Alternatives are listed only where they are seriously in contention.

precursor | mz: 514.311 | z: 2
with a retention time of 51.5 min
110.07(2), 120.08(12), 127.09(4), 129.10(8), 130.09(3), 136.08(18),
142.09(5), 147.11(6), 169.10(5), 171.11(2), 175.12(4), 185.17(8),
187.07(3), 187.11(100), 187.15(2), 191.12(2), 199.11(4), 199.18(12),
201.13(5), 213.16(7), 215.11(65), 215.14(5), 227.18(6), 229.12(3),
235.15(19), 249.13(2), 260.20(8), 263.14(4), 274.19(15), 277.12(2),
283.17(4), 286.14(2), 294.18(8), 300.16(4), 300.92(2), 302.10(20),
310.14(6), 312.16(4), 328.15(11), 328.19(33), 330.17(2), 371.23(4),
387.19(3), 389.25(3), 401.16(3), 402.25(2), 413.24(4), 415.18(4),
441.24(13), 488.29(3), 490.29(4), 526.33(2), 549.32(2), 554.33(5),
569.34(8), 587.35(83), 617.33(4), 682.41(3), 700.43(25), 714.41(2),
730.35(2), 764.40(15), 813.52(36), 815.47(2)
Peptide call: DVLLPTELK
Match confidence: confident, 99%
Modifications: none | Molecular formula: C47H82N10O15 | Cleavages seen: 7 of 8 | Measured neutral mass: 1026.607 Da
Peak labels:
110.07(2) <unknown>, 120.08(12) <unknown>, 127.09(4) <unknown>, 129.10(8) <y1-H2O>, 130.09(3) <y1-NH3>, 136.08(18) <unknown>,
142.09(5) <unknown>, 147.11(6) <y1>, 169.10(5) <unknown>, 171.11(2) <int PT-CO>, 175.12(4) <unknown>, 185.17(8) <int VL-CO>,
187.07(3) <unknown>, 187.11(100) <a2>, 187.15(2) <unknown>, 191.12(2) <unknown>, 199.11(4) <int PT>, 199.18(12) <int LL-CO>,
201.13(5) <unknown>, 213.16(7) <int VL>, 215.11(65) <b2>, 215.14(5) <unknown>, 227.18(6) <int LL>, 229.12(3) <unknown>,
235.15(19) <unknown>, 249.13(2) <unknown>, 260.20(8) <y2>, 263.14(4) <unknown>, 274.19(15) <unknown>, 277.12(2) <unknown>,
283.17(4) <unknown>, 286.14(2) <unknown>, 294.18(8) <y5²⁺>, 300.16(4) <unknown>, 300.92(2) <unknown>, 302.10(20) <unknown>,
310.14(6) <int PTE-H2O>, 312.16(4) <unknown>, 328.15(11) <int PTE>, 328.19(33) <b3>, 330.17(2) <unknown>, 371.23(4) <y3-H2O>,
387.19(3) <unknown>, 389.25(3) <y3>, 401.16(3) <unknown>, 402.25(2) <unknown>, 413.24(4) <unknown>, 415.18(4) <unknown>,
441.24(13) <int LPTE>, 488.29(3) <unknown>, 490.29(4) <y4>, 526.33(2) <unknown>, 549.32(2) <unknown>, 554.33(5) <unknown>,
569.34(8) <y5-H2O>, 587.35(83) <y5>, 617.33(4) <unknown>, 682.41(3) <unknown>, 700.43(25) <y6>, 714.41(2) <unknown>,
730.35(2) <unknown>, 764.40(15) <unknown>, 813.52(36) <y7>, 815.47(2) <unknown>

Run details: Sample conditions: material: bacterial cells; medium: meat simulation medium; time: exponential growth phase. The protein sample was treated with trypsin for digestion. Spectra from Q Exactive HF-X, fragmentation method HCD.